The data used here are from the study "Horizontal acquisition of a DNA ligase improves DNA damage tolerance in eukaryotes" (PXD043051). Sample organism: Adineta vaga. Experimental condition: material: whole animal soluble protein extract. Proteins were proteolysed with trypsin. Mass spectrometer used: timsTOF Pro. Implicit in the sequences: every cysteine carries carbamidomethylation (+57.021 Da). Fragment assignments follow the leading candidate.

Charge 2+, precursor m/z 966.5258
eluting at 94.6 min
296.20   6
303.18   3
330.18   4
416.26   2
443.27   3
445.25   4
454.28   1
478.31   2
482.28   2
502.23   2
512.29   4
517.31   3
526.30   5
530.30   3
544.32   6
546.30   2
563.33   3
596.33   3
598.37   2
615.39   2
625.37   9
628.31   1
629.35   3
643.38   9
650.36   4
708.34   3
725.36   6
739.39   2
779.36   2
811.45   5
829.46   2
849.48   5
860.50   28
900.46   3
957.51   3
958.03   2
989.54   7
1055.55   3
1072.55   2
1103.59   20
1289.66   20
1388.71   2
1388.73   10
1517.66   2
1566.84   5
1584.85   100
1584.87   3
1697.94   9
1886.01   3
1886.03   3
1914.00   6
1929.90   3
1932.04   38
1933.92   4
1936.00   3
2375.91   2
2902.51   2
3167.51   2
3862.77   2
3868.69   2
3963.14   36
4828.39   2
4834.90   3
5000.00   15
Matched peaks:
296.20	internal-PVV
303.18	y2
330.18	b3-H2O
416.26	y3
445.25	b4
482.28	internal-PVVW
526.30	b5-H2O
544.32	b5
546.30	y4-NH3
563.33	y4
615.39	a6
625.37	b6-H2O
643.38	b6
650.36	y5
725.36	internal-PVVWNE
811.45	b7-H2O
829.46	b7
849.48	y14++
860.50	y7
957.51	parent-H2O++
989.54	y8
1072.55	b9
1103.59	y9
1289.66	y10
1388.73	y11
1566.84	y13-H2O
1584.85	y13
1697.94	y14
1932.04	parent
Candidates, best first:
1) FSIPVVWNEPLSFIQR [fair, 70%]
2) FSIPVVWNEPLSFLQR [speculative, 30%]
These differ only by I and L, which have the same mass.
Neutral mass: 1931.037 Da